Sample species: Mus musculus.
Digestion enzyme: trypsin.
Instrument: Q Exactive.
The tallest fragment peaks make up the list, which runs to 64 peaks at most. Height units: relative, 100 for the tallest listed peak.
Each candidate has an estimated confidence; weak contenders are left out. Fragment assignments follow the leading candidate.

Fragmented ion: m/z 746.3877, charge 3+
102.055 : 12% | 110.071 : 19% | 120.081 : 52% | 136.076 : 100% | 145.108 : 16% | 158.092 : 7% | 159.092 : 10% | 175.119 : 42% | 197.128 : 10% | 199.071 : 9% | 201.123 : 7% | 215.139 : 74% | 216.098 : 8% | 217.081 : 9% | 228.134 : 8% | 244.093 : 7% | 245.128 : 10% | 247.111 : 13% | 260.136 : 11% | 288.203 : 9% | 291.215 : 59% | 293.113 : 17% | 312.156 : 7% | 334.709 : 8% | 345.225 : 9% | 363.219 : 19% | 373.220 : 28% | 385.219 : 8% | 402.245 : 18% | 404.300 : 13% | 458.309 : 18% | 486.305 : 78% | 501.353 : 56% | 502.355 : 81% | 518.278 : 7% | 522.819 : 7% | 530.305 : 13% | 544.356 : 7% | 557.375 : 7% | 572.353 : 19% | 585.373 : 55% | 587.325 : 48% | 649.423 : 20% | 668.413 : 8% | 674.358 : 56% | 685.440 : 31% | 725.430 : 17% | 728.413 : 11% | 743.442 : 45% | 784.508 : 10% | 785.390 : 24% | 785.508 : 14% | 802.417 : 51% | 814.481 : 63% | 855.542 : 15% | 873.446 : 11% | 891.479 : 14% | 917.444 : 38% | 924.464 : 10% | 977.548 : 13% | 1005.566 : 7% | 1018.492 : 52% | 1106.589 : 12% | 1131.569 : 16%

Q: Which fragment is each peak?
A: 102.055 is imm E; 136.076 is imm Y; 145.108 is whole tag; 158.092 is y1-NH3; 175.119 is y1; 197.128 is IT-H2O internal; 199.071 is TD-H2O internal; 201.123 is VT internal; 215.139 is IT internal; 216.098 is QS internal; 217.081 is TD internal; 228.134 is GGL internal; 244.093 is DQ internal; 260.136 is b1; 288.203 is y2; 293.113 is YE internal; 345.225 is y3; 373.220 is b2; 385.219 is y4-NH3; 402.245 is y4; 458.309 is a3; 486.305 is b3; 530.305 is y6; 557.375 is a4; 585.373 is b4; 587.325 is y7; 668.413 is b5-H2O; 674.358 is y8; 725.430 is b6-H2O; 743.442 is b6; 785.390 is y9-NH3; 802.417 is y9; 814.481 is b7; 917.444 is y10; 924.464 is y19-NH3++; 977.548 is b8; 1018.492 is y11; 1106.589 is b9; 1131.569 is y12

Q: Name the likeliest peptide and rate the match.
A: (+144.10)-DLLVTGAYEITDQSGGAGGLR
Estimated probability: 99%
Competing matches: -

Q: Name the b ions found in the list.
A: b1, b2, b3, b4, b6, b7, b8 and b9.

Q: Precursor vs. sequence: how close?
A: By calculation the m/z is 746.3892, which means an error of -2.0 ppm.

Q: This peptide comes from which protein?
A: Transmembrane emp24 domain-containing protein 10 (Tmed10, Q9D1D4), residues 51 to 71 (not unique: other genes encoding it, 1).

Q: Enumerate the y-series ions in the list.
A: y1, y2, y3, y4, y6, y7, y8, y9, y10, y11 and y12.